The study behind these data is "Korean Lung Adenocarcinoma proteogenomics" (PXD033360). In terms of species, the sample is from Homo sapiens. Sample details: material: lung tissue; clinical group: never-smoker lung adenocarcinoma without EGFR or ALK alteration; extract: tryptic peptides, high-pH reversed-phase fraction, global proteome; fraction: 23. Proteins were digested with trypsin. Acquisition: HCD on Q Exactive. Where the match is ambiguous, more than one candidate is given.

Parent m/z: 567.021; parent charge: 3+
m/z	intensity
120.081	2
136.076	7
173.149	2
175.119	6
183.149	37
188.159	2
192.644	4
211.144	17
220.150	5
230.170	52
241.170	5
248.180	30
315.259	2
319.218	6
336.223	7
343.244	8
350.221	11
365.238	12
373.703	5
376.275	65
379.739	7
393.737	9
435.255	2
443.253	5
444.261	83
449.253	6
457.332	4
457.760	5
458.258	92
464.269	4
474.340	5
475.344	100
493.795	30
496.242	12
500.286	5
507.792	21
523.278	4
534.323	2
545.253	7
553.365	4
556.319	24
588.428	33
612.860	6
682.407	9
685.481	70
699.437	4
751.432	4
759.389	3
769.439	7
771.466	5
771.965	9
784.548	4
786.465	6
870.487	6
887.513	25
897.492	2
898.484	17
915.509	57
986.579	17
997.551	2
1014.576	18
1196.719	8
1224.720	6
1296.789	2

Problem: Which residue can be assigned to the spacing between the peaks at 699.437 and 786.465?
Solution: Measured gap 87.028 versus residue mass 87.032: a match to serine (S).

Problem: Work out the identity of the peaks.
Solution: {"internal-PI-CO": 183.149, "internal-PI": 211.144, "whole tag": 230.170, "a1": 315.259, "y4++": 343.244, "b4++": 350.221, "y1": 376.275, "b5++": 393.737, "b6-H2O++": 449.253, "y2-H2O": 457.332, "b6++": 458.258, "y2": 475.344, "b7++": 507.792, "b3-NH3": 553.365, "b8++": 556.319, "y3": 588.428, "b9++": 612.860, "b4-NH3": 682.407, "y4": 685.481, "b4": 699.437, "b5-NH3": 769.439, "y5": 784.548, "b5": 786.465, "a6": 887.513, "b6-H2O": 897.492, "b6-NH3": 898.484, "b6": 915.509, "a7": 986.579, "b7-NH3": 997.551, "b7": 1014.576, "a9": 1196.719, "b9": 1224.720}

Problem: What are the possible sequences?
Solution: (tmt)-LRAESEVPIVK(tmt)
How sure: 99%

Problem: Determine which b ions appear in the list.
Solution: b4, b5, b6, b7, b8 and b9.

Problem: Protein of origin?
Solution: Centrosomal protein of 170 kDa (CEP170, Q5SW79), residues 1457 to 1467; number of other genes with the same peptide: 1.

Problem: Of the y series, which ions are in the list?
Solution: y1, y2, y3, y4 and y5.

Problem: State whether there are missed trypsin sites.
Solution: 1; cleavage was missed after R2.